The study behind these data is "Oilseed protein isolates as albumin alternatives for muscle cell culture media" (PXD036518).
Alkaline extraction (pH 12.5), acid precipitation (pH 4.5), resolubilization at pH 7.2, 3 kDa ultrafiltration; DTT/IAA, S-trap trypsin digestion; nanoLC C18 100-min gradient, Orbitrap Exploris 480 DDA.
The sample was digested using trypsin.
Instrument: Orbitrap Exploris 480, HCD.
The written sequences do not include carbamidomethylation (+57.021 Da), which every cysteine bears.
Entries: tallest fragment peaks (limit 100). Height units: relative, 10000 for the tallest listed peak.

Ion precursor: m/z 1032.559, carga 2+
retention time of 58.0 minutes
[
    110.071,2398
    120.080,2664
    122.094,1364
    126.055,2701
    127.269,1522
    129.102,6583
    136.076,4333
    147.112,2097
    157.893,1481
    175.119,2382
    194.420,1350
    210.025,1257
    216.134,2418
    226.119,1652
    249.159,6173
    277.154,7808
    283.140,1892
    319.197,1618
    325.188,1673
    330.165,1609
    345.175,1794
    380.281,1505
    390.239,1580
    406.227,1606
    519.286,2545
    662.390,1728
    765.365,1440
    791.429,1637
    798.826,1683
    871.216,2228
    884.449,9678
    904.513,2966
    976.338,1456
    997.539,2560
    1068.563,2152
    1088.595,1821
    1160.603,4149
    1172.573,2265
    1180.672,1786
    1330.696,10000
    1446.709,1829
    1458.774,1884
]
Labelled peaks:
immonium F	120.080
y1-H2O	129.102
immonium Y	136.076
y1	147.112
internal-SK	216.134
a2	249.159
b2	277.154
y3	319.197
internal-IES	330.165
internal-ESK	345.175
b3	390.239
y4	406.227
b4	519.286
b7	791.429
y8	884.449
b8	904.513
y9	997.539
y10	1160.603
b10	1180.672
y12	1330.696
y13	1458.774
Peptide matches:
- YIIESKGLYLPSFFSTAK (prob. 99%)
Molecular formula: C100H150N20O27
Intensity explained: 67%
Bonds covered: 12 of 17
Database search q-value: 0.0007